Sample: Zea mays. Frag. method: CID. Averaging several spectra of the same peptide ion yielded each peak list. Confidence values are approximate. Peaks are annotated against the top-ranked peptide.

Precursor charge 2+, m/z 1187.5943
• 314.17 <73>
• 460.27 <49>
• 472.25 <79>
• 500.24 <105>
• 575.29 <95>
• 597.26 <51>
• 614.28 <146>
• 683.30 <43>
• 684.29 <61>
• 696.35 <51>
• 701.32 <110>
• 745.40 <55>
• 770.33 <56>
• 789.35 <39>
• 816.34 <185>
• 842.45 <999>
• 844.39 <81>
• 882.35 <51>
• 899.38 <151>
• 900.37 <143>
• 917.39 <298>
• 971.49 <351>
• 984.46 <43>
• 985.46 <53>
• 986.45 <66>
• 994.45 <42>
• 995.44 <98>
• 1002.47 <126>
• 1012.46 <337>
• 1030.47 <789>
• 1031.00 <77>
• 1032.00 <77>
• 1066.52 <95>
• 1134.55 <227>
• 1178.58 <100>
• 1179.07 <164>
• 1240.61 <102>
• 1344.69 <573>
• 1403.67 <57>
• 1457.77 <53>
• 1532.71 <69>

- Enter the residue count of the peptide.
  Peptide length = 21 residues.

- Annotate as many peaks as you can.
  460.27  y4
575.29  y5
745.40  y7
842.45  y8
971.49  y9
1134.55  y10
1344.69  y12
1457.77  y13
1031.00  y18++
1066.52  y19++
314.17  b3
500.24  b4
614.28  b5
701.32  b6
816.34  b7
917.39  b8
1030.47  b9
1240.61  b11
1403.67  b12
1532.71  b13
597.26  b5-NH3
683.30  b6-H2O
684.29  b6-NH3
899.38  b8-H2O
1012.46  b9-H2O
472.25  a4
1002.47  a9
1178.58  precursor-H2O++
1179.07  precursor-NH3++
900.37  b8-H2O M+1

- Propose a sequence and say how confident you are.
  IEAWNSDTLPIYEPGLDDVVK [very strong]

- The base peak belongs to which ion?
  The ion y8 gives the peak at m/z 842.45; it corresponds to the last 8 residues (PGLDDVVK), charge 1+.

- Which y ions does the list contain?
  y4, y5, y7, y8, y9, y10, y12, y13, y18 and y19.

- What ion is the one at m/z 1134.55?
  m/z 1134.55 = y10; the last 10 residues (YEPGLDDVVK), charge 1+.